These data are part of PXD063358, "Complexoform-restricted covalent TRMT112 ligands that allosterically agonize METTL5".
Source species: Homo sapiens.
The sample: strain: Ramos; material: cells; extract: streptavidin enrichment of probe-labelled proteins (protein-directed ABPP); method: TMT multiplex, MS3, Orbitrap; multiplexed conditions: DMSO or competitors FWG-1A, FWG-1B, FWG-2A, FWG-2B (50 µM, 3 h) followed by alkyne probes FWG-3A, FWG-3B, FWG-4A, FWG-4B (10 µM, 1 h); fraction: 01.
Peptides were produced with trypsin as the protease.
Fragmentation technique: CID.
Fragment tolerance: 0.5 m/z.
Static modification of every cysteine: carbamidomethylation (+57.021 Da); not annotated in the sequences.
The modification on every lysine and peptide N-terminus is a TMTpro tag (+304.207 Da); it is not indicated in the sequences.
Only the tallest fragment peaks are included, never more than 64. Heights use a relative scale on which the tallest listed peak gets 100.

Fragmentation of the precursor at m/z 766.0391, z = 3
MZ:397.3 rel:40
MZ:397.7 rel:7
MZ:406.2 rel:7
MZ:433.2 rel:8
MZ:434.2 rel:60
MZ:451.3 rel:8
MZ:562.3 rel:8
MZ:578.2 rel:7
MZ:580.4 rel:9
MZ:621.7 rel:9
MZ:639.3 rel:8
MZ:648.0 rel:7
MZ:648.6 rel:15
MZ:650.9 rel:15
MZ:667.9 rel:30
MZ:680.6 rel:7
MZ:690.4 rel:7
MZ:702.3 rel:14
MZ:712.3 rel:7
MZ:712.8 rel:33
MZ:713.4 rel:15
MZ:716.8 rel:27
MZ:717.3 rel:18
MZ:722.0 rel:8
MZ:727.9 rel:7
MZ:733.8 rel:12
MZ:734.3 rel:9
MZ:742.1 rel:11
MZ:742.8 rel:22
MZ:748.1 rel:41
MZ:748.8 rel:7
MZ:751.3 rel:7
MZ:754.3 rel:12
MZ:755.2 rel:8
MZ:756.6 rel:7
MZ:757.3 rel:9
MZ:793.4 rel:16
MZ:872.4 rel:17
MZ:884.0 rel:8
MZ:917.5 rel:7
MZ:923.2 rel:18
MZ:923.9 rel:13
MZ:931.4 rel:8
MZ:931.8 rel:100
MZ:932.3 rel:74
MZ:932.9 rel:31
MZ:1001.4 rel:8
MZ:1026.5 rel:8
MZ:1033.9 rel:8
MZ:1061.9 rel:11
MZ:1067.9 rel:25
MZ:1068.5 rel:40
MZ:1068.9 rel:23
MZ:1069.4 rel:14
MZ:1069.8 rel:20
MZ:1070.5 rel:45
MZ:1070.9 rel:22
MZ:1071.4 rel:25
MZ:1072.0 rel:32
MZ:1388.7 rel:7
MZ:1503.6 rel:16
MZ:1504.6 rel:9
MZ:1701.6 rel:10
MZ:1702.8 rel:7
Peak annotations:
- y1, 451.3
- y2, 580.4
- y4, 793.4
- y4++, 397.3
- y8++, 648.6
- y9++, 712.8
- y13++, 931.8
- b1, 434.2
- b4, 757.3
- b5, 872.4
- b6, 1001.4
- b9, 1388.7
- b10, 1503.6
- y1-H2O, 433.2
- y2-H2O, 562.3
- y8-H2O++, 639.3
- a1, 406.2
- b13++ or y13-H2O++, 923.2
- b10 13C, 1504.6
Possible peptides:
1) EPPEDEEEEDGREK - secure
Modifications: only the fixed ones
Elemental formula: C83[13C]14H152N20[15N]4O39
Calculated monoisotopic mass: 2295.1000 Da
Precursor error: -2.0 ppm
Explained intensity: 34%
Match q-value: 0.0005
From protein: Condensin-2 complex subunit G2 (NCAPG2, Q86XI2)
Protein's organism: Homo sapiens
Measured neutral mass: 2295.095 Da
Residues whose order the peaks leave open: P2-E4, G11-R12